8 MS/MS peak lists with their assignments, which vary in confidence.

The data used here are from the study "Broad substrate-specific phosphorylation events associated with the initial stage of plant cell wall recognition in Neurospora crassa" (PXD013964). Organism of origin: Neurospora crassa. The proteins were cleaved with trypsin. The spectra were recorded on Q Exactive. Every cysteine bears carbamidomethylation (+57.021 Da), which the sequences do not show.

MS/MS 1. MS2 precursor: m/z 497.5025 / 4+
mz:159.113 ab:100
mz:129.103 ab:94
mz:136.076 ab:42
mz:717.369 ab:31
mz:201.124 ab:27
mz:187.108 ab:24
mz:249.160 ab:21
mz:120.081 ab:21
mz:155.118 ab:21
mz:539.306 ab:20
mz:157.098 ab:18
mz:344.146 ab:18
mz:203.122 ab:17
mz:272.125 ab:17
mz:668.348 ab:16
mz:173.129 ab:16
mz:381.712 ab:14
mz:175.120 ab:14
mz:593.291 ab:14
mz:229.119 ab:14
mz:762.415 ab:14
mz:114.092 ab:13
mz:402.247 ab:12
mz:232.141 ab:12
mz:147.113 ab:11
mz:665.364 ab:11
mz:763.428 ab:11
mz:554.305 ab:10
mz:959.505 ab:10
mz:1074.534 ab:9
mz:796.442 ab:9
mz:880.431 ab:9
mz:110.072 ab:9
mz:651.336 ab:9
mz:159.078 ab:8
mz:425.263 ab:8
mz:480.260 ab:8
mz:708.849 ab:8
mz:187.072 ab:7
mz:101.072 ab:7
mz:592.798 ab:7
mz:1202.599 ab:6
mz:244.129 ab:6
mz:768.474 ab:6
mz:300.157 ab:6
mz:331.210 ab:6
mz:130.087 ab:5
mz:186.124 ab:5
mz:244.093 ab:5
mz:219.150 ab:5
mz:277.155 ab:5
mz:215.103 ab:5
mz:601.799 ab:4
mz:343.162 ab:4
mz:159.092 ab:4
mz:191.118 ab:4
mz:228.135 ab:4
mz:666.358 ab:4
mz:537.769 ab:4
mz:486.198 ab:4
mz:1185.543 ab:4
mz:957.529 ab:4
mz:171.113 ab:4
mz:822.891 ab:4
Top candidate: SVGVDLDVQDYKEHAVGR
Assignment confidence: confident, 99%
Modifications: none
Monoisotopic mass: 1985.9807 Da
Backbone bonds with an ion: 14 of 17
From protein: 2-isopropylmalate synthase (leu-4, Q7SFM2)
Residues: 516-533
Peak labels:
101.072 → Imm-Q
110.072 → Imm-H
129.103 → internal VG-CO
136.076 → Imm-Y
157.098 → internal VG
159.113 → a2
171.113 → internal AV
175.120 → y1
187.108 → b2
201.124 → internal DL-CO
215.103 → internal VD
228.135 → internal VQ
229.119 → internal DL
232.141 → y2
244.093 → internal QD
244.129 → b3
272.125 → internal GVD
331.210 → y3
343.162 → internal DVQ
344.146 → internal DLD
402.247 → y4
480.260 → y8++
537.769 → y9++
539.306 → y5
592.798 → y10-H2O++
593.291 → y10-NH3++
601.799 → y10++
651.336 → y11++
668.348 → y6
708.849 → y12++
796.442 → y7
959.505 → y8
1074.534 → y9
1202.599 → y10

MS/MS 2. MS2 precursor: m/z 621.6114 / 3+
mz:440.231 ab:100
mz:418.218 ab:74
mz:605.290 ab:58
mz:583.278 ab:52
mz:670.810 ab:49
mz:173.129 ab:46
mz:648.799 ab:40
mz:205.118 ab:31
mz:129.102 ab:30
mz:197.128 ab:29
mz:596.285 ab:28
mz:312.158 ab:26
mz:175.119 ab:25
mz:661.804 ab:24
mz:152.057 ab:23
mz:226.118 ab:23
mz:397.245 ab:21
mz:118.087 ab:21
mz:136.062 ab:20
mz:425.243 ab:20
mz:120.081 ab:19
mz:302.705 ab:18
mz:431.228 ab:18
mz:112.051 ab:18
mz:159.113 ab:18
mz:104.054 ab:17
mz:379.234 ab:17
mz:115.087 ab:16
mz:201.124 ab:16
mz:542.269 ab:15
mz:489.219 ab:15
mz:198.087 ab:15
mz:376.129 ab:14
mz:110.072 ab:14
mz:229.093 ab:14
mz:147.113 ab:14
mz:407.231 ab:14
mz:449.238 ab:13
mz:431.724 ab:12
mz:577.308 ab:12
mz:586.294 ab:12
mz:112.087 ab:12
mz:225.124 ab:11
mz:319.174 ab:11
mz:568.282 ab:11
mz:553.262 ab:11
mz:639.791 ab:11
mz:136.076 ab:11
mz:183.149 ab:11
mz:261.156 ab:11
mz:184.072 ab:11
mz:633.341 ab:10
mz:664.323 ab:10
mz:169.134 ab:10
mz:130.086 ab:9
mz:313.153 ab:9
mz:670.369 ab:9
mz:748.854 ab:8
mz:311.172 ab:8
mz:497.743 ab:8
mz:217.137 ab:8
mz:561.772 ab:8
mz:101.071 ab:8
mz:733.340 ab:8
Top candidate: (-17.03)-QLSLMSQDHRPTS(+79.97)SGR
Assignment confidence: likely, 70%
Alternative assignments: (-17.03)-QLSLMSQDHRPT(+79.97)SSGR [unlikely, 25%]
From protein: C2H2-type domain-containing protein (NCU00073, Q7RX77)
Residues: 335-350
Peak labels (best match):
101.071 → Imm-Q
104.054 → Imm-M
110.072 → Imm-H
112.087 → Imm-R-NH3
175.119 → y1
197.128 → a2
225.124 → b2
312.158 → b3
319.174 → y3
397.245 → a4
407.231 → b4-H2O
425.243 → b4
440.231 → y8-H3PO4++
489.219 → y8++
497.743 → y9-H3PO4++
561.772 → y10-H3PO4++
586.294 → y6-H3PO4
605.290 → y11-H3PO4++
670.810 → y12-H3PO4++

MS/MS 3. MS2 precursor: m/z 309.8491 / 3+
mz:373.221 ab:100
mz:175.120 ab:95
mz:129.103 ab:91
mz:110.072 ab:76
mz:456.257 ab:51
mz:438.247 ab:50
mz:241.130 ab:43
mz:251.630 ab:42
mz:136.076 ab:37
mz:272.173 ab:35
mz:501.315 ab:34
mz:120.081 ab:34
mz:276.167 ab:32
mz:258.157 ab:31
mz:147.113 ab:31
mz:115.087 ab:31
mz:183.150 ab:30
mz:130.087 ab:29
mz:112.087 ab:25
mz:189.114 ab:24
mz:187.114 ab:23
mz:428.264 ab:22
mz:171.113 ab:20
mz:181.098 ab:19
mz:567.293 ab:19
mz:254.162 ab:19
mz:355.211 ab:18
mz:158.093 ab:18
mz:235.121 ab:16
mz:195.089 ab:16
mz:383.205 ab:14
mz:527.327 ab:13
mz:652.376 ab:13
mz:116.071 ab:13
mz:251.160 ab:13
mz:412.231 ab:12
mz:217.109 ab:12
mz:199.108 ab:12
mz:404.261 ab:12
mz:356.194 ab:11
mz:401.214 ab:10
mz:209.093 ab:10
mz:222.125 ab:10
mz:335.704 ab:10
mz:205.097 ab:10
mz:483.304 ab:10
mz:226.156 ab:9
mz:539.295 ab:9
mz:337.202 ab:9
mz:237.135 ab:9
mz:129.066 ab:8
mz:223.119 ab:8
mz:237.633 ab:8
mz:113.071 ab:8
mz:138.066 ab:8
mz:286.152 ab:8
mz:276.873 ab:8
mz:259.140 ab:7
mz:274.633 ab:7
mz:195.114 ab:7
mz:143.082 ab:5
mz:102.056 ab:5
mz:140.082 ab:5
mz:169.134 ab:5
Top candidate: TRPTVPTR
Assignment confidence: confident, 99%
Modifications: none
Monoisotopic mass: 926.5298 Da
Backbone bonds with an ion: 6 of 7
From protein: Snf1 kinase complex beta-subunit Gal83 (NCU03837, Q7S744)
Residues: 240-247
Peak labels:
112.087 → Imm-R-NH3
158.093 → y1-NH3
175.120 → y1
187.114 → y3++
241.130 → b2-NH3
258.157 → b2
259.140 → y2-NH3
276.167 → y2
335.704 → y6++
337.202 → b3-H2O
355.211 → b3
356.194 → y3-NH3
373.221 → y3
428.264 → a4
438.247 → b4-H2O
456.257 → b4
652.376 → b6

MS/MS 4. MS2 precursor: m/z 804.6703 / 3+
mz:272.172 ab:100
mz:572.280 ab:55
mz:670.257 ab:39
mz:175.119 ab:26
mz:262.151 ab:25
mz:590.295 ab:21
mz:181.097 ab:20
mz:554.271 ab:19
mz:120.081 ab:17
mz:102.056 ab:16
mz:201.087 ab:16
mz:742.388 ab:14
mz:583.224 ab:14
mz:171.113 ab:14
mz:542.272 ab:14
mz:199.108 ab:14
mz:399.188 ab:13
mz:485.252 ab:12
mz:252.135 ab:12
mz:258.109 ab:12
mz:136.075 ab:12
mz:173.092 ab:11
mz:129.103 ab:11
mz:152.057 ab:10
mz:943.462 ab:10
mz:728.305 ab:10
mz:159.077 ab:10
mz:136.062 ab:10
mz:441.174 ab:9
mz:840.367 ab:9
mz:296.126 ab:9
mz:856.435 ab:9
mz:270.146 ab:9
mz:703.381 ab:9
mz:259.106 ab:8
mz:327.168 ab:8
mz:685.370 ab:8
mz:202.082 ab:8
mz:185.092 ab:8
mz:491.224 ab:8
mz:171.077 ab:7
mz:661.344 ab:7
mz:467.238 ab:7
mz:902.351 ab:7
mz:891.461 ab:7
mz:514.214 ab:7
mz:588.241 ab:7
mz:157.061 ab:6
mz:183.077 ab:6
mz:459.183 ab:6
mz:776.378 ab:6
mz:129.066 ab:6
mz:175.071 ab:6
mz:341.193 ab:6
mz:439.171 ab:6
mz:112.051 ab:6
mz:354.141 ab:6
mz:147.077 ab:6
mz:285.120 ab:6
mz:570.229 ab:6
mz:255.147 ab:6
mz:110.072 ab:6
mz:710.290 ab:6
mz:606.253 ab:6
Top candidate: SSTGGSFYDPTAEASNGISGSS(+79.97)PR
Assignment confidence: probable, 90%
Modifications: phosphorylation on S22
Monoisotopic mass: 2410.9914 Da
Backbone bonds with an ion: 8 of 23
From protein: Chromatin-remodeling ATPase INO80 (crf2-1, Q872I5)
Residues: 276-299
Peak labels:
102.056 → Imm-E
120.081 → Imm-F
136.075 → Imm-Y
147.077 → a2
157.061 → b2-H2O
159.077 → internal TG
171.113 → internal GI
173.092 → internal TA
175.071 → b2
175.119 → y1
181.097 → internal PT-H2O
183.077 → internal AE-H2O
199.108 → internal PT
201.087 → internal AE
202.082 → internal SN
252.135 → internal PTA-H2O
255.147 → y2-NH3
258.109 → b3-H2O
259.106 → internal SNG
270.146 → internal PTA
272.172 → y2
341.193 → y3-H3PO4
399.188 → internal PTAE
439.171 → y3
459.183 → b6-H2O
485.252 → y5-H3PO4
572.280 → y6-H3PO4
583.224 → y5
606.253 → b7-H2O
670.257 → y6
685.370 → y7-H3PO4
742.388 → y8-H3PO4
840.367 → y8
856.435 → y9-H3PO4
902.351 → b9
943.462 → y10-H3PO4

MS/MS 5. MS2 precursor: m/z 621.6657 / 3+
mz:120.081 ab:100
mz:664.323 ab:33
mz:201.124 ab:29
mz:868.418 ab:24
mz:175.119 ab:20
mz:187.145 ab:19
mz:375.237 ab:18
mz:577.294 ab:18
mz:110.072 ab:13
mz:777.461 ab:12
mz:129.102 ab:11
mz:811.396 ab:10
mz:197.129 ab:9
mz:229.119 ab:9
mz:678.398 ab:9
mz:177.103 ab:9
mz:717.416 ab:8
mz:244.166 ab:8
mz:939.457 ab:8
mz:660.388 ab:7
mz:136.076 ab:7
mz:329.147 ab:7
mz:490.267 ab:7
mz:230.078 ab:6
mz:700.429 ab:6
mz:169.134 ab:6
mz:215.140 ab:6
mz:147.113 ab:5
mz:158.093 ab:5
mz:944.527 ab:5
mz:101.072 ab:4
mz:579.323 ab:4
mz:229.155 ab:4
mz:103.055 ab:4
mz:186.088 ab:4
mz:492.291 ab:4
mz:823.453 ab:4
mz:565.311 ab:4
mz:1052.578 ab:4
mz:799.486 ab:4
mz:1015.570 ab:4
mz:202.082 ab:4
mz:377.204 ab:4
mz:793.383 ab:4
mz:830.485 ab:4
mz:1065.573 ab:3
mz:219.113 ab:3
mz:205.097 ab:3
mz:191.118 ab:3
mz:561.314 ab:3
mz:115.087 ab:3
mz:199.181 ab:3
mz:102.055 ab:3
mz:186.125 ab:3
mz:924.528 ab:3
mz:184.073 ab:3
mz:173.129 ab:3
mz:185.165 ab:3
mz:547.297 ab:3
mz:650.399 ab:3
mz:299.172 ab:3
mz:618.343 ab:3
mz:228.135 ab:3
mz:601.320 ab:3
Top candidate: IGAIHSVVFAGFSSDSLR
Assignment confidence: confident, 99%
Modifications: none
Monoisotopic mass: 1861.9686 Da
Backbone bonds with an ion: 12 of 17
From protein: Acetyl-coenzyme A synthetase (acu-5, P16929)
Residues: 173-190
Peak labels:
110.072 → Imm-H
120.081 → Imm-F
158.093 → y1-NH3
173.129 → internal SL-CO
175.119 → y1
177.103 → internal GF-CO
191.118 → internal FA-CO
201.124 → internal SL
205.097 → internal GF
219.113 → internal FA
375.237 → y3
490.267 → y4
492.291 → b5
561.314 → b6-H2O
577.294 → y5
579.323 → b6
650.399 → a7
660.388 → b7-H2O
664.323 → y6
678.398 → b7
777.461 → b8
793.383 → y7-H2O
811.396 → y7
868.418 → y8
924.528 → b9
939.457 → y9
1052.578 → b11

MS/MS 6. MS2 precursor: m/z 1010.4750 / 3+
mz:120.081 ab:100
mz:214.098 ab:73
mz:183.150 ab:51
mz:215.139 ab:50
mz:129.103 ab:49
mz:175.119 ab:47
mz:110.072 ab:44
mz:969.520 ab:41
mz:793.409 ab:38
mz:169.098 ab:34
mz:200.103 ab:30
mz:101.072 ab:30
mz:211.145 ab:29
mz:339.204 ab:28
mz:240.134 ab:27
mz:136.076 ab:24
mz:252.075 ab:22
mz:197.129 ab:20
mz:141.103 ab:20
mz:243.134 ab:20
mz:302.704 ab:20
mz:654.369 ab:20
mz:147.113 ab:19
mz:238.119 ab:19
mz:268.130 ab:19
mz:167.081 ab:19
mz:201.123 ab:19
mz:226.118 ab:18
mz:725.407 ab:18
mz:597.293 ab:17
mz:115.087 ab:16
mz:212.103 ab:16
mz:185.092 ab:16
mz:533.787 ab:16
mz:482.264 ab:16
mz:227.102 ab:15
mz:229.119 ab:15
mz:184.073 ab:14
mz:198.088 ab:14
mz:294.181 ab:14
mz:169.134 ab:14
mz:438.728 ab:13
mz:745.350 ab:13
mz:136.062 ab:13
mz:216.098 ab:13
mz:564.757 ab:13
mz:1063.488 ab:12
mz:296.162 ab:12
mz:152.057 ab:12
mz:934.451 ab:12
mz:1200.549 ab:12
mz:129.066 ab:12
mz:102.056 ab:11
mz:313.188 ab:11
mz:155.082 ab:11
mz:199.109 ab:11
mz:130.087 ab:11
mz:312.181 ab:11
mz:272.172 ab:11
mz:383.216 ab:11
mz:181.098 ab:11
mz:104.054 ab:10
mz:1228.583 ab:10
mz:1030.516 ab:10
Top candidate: KLGHSEFGLPIQSAAPS(+79.97)TPGT(+79.97)PVDSTFK
Assignment confidence: possible, 45%
Alternative assignments: KLGHSEFGLPIQSAAPST(+79.97)PGT(+79.97)PVDSTFK [unlikely, 35%]; KLGHSEFGLPIQSAAPS(+79.97)T(+79.97)PGTPVDSTFK [unlikely, 5%]
From protein: Acetyl-CoA carboxylase (NCU08535, Q7SBL5)
Residues: 1133-1160
Peak labels (best match):
101.072 → Imm-Q
102.056 → Imm-E
110.072 → Imm-H
120.081 → Imm-F
129.103 → y1-H2O
130.087 → y1-NH3
141.103 → b3-H2O++
147.113 → y1
240.134 → internal AAP
294.181 → y2
339.204 → internal PIQ
438.728 → y8-H3PO4++
482.264 → y4
533.787 → b10++
564.757 → y10++
597.293 → y5
654.369 → b12++
793.409 → y7
969.520 → b9
1030.516 → y10-H3PO4

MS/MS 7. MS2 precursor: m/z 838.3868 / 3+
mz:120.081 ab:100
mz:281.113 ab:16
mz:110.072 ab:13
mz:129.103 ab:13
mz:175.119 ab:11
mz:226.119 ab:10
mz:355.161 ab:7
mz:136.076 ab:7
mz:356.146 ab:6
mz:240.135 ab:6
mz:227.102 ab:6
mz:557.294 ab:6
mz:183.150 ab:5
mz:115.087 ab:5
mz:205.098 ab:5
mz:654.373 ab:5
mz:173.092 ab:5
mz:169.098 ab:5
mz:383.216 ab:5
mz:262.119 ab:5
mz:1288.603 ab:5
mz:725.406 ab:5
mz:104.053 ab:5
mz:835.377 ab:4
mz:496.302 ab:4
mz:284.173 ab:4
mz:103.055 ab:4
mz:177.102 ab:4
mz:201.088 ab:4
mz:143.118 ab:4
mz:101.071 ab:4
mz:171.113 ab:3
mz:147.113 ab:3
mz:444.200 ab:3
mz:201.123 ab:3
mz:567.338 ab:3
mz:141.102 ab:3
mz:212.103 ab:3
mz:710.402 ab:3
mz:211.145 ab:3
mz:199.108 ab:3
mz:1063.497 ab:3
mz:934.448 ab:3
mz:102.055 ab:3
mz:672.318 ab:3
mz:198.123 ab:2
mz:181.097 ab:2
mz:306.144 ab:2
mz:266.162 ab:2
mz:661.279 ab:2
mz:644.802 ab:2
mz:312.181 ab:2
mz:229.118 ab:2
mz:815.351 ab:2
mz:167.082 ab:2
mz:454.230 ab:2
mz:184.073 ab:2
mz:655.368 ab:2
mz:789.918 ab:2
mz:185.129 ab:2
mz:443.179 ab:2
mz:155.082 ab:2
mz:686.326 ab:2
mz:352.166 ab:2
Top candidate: FGFNPEESFAVPQEVYDLCHK
Assignment confidence: confident, 99%
Modifications: only the fixed ones
Monoisotopic mass: 2512.1369 Da
Backbone bonds with an ion: 11 of 20
From protein: Transketolase (NCU01328, F5HDV2)
Residues: 281-301
Peak labels:
101.071 → Imm-Q
102.055 → Imm-E
110.072 → Imm-H
120.081 → Imm-F
129.103 → y1-H2O
136.076 → Imm-Y
143.118 → internal AV-CO
147.113 → y1
171.113 → internal AV
177.102 → a2
198.123 → internal PQ-CO
199.108 → internal PE-CO
201.123 → internal EV-CO
205.098 → b2
212.103 → internal NP
226.119 → internal PQ
227.102 → internal PE
229.118 → internal EV
262.119 → internal FN
266.162 → y2-H2O
284.173 → y2
306.144 → internal SFA
352.166 → b3
355.161 → internal PQE
356.146 → internal PEE
443.179 → internal PEES
444.200 → y3
454.230 → internal VPQE
557.294 → y4
644.802 → y10++
672.318 → y5
835.377 → y6
934.448 → y7
1063.497 → y8
1288.603 → y10

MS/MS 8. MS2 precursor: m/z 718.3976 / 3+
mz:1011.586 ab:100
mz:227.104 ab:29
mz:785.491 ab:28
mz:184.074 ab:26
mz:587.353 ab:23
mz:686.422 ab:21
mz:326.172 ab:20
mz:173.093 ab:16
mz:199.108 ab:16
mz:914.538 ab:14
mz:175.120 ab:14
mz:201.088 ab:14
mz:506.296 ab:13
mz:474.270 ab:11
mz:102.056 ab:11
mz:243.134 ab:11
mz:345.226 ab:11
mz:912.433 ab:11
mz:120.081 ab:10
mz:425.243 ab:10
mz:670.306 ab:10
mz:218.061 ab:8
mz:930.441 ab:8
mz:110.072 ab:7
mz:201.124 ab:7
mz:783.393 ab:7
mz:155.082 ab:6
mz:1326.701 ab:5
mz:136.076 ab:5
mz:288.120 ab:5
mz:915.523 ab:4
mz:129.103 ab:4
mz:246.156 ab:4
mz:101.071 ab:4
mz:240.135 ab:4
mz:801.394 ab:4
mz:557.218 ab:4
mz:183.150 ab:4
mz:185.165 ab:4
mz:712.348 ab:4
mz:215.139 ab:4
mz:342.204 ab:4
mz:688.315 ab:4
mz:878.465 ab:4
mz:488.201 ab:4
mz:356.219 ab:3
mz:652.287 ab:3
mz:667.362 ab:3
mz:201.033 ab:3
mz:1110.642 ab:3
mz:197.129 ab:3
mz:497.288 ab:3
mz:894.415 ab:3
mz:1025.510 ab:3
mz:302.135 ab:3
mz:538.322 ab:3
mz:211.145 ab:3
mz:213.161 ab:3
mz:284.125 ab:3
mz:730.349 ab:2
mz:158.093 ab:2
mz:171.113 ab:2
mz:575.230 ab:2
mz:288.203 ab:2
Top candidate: AETADSILELVPEVVLEVAR
Assignment confidence: confident, 99%
Modifications: none
Monoisotopic mass: 2152.1627 Da
Backbone bonds with an ion: 17 of 19
From protein: Thiamine-phosphate pyrophosphorylase (NCU11173, A7UVT5)
Residues: 237-256
Peak labels:
102.056 → Imm-E
158.093 → y1-NH3
171.113 → internal VA
173.093 → a2
175.120 → y1
185.165 → internal LV-CO
197.129 → internal VP
199.108 → internal PE-CO
201.088 → b2
201.124 → internal SI
213.161 → internal LV
215.139 → internal LE-CO
227.104 → internal PE
243.134 → internal LE
246.156 → y2
284.125 → b3-H2O
288.120 → internal TAD
302.135 → b3
326.172 → internal VPE
342.204 → internal ELV
345.226 → y3
356.219 → internal ILE
425.243 → internal VPEV
474.270 → y4
488.201 → b5
497.288 → y9-H2O++
506.296 → y9++
538.322 → internal PEVVL
557.218 → b6-H2O
575.230 → b6
587.353 → y5
670.306 → b7-H2O
686.422 → y6
688.315 → b7
783.393 → b8-H2O
785.491 → y7
801.394 → b8
912.433 → b9-H2O
914.538 → y8
930.441 → b9
1011.586 → y9
1025.510 → b10-H2O
1110.642 → y10